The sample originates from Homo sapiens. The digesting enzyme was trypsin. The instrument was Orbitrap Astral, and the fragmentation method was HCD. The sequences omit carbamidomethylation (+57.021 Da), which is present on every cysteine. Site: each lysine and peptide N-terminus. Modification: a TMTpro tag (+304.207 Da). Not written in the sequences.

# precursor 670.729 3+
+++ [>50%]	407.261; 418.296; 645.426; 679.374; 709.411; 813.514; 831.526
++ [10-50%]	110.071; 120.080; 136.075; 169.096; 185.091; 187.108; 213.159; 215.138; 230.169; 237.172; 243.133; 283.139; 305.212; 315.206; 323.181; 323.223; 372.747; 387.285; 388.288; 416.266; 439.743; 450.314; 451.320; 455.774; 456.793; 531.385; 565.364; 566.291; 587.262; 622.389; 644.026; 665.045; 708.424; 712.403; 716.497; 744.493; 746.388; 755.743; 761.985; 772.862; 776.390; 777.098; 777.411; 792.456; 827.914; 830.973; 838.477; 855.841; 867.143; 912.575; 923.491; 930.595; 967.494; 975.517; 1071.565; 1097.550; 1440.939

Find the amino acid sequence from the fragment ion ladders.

With a charge of 3+, the precursor at m/z 670.729 amounts to 2009.165 Da as a neutral molecule.

y ladder from the C-terminus, baseline water + proton = 19.018:
y1 451.320: +432.302 = K(+304.21)
y2 565.364: +114.044 = N
y3 622.389: +57.025 = G
y4 709.411: +87.022 = S
y6 967.494: +258.083 = tentatively E + E
Going from the last y ion to the whole peptide (MH+): 1042.68 = a gap (residues unknown)

b-ion series, N-terminus onward, starting at 1.007 (a proton):
b1 418.296: +417.289 = L/I with the terminal +304.21
b2 531.385: +113.089 = L/I
b3 645.426: +114.041 = N
b4 744.493: +99.067 = V
b5 831.526: +87.033 = S
b6 930.595: +99.069 = V

Across the two ladders, b 930.595 to the complement of y 967.494: 113.09 = L/I

Partial sequence: LLNVSVL[258.083]SGNK. L stands for leucine or isoleucine, which have the same mass.

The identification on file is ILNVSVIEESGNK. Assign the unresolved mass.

- EE: calculated 258.085, observed 258.083
The peptide's calculated mass is 2009.165 Da.

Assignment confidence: confident, 99%
Peak identities:
m/z 451.32: y1
m/z 565.36: y2
m/z 622.39: y3
m/z 709.41: y4
m/z 967.49: y6
m/z 418.30: b1
m/z 531.39: b2
m/z 645.43: b3
m/z 744.49: b4
m/z 831.53: b5
m/z 930.60: b6
m/z 813.51: b5-H2O
m/z 912.58: b6-H2O
m/z 716.50: a4
m/z 305.21: whole tag